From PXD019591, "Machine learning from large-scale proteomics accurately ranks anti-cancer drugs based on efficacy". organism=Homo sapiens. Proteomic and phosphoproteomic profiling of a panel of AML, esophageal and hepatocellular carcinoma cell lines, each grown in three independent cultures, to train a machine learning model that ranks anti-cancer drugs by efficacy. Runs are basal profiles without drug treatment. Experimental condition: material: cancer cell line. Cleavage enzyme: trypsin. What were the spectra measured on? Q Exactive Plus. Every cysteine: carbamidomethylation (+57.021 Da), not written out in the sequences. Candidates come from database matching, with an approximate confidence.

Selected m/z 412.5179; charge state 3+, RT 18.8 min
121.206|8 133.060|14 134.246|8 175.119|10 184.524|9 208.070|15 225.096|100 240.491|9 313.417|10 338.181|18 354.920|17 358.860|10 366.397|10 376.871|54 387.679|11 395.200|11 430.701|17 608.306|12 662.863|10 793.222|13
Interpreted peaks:
133.06 y1
225.10 b2
338.18 b3
395.20 b4
608.31 b6
430.70 b8^2
Leading candidate: SHLGNVHDQDN 0.99
Monoisotopic mass: 1234.5327 Da
Protein match: PEST proteolytic signal-containing nuclear protein (PCNP, Q8WW12)
Residues: 168-178
Observed mass: 1234.532 Da